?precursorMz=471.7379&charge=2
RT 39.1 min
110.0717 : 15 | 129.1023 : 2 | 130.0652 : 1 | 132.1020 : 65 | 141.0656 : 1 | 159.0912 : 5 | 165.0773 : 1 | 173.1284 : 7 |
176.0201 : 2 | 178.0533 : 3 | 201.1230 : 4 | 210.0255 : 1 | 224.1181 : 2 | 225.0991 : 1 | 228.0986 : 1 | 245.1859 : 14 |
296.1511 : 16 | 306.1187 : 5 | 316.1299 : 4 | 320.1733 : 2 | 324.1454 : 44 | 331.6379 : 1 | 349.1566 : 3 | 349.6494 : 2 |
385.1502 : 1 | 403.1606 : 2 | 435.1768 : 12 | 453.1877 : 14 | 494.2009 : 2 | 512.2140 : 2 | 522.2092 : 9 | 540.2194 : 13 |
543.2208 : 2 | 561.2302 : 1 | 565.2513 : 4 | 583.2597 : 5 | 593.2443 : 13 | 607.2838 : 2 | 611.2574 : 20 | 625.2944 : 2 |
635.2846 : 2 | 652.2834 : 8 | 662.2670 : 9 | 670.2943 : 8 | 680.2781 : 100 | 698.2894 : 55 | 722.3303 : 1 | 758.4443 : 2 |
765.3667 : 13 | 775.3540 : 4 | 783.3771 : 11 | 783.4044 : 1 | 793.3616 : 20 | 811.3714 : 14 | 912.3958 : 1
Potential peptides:
* HWESASLL | very likely
Calculated mass: 941.4607 Da
Matched intensity: 85%
Bond coverage: 6 of 7
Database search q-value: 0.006
Protein match: Complement C3 (C3, P01024)
Protein positions: 1312-1319
Precursor neutral mass: 941.461 Da
Peak annotations: Imm-H 110.0717, y1+ 132.1020, Imm-W 159.0912, SL-CO internal 173.1284, SL internal 201.1230, y2+ 245.1859, a2+ 296.1511, WE internal 316.1299, b2+ 324.1454, b6++ 349.6494, WES-H2O internal 385.1502, WES internal 403.1606, b3-H2O+ 435.1768, b3+ 453.1877, b4-H2O+ 522.2092, b4+ 540.2194, a5+ 583.2597, b5-H2O+ 593.2443, b5+ 611.2574, a6+ 670.2943, b6-H2O+ 680.2781, b6+ 698.2894, a7+ 783.3771, b7-H2O+ 793.3616, b7+ 811.3714

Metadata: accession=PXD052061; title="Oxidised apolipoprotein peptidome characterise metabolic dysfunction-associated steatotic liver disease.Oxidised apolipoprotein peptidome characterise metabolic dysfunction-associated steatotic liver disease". The sample derives from Homo sapiens. Sample details: material: serum. The experiment did not involve protease digestion of the sample. Acquisition instrument: Q Exactive.